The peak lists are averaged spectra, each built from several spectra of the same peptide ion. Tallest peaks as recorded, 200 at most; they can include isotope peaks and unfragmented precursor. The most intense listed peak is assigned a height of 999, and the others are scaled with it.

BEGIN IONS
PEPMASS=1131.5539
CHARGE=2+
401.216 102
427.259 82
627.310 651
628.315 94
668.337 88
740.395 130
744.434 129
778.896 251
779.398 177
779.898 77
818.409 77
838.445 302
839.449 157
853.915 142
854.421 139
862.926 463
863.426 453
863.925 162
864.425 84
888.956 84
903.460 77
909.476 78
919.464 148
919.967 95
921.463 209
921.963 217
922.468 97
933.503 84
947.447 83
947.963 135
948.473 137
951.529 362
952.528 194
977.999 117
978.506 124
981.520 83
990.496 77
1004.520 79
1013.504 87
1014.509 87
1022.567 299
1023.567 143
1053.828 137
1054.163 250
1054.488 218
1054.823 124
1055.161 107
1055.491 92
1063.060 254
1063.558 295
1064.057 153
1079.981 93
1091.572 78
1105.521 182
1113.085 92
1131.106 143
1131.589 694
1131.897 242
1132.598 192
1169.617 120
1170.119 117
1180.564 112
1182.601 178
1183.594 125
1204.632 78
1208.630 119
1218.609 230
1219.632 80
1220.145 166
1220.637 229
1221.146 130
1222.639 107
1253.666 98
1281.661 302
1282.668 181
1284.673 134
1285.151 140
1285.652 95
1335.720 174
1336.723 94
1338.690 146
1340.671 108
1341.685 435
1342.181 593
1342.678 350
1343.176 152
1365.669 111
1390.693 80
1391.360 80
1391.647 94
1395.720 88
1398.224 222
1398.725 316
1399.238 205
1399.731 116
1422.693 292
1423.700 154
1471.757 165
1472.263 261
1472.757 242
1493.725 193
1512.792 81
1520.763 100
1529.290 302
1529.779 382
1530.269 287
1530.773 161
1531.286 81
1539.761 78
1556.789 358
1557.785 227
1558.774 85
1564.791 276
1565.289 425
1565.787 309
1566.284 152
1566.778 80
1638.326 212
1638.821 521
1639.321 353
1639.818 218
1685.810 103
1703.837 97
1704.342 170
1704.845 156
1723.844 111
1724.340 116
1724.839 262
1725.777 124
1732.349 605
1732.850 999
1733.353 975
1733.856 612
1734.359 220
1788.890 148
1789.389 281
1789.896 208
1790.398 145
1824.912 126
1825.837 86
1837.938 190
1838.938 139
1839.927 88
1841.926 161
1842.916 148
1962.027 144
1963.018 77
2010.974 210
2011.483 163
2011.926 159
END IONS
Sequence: EGRLPDAVIAC[Carbamidomethyl]VGGGSNAIGMFA (high, 99%)
Mods: carbamidomethylation on C11 | Calculated mass: 2261.0933 Da | Cleavages seen: 13 of 22
Peaks accounted for: 668.337 b6, 818.409 b17-18^2, 838.445 b8, 839.449 b8+i, 853.915 b18-18^2, 854.421 b18-18^2+i, 862.926 b18^2, 863.426 b18^2+i, 863.925 b18^2+2i, 864.425 b18^2+3i, 919.464 b19^2, 919.967 b19^2+i, 933.503 b9-18, 947.963 b20^2, 948.473 b20^2+i, 951.529 b9, 952.528 b9+i, 1013.504 b21^2, 1022.567 b10, 1023.567 b10+i, 1182.601 b11, 1183.594 b11+i, 1253.666 a12, 1281.661 b12, 1282.668 b12+i, 1338.690 b13, 1395.720 b14, 1539.761 b16, 1837.938 b19, 1838.938 b19+i, 1839.927 b19+2i

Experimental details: The sample derives from Escherichia coli. Precursor fragmentation: HCD.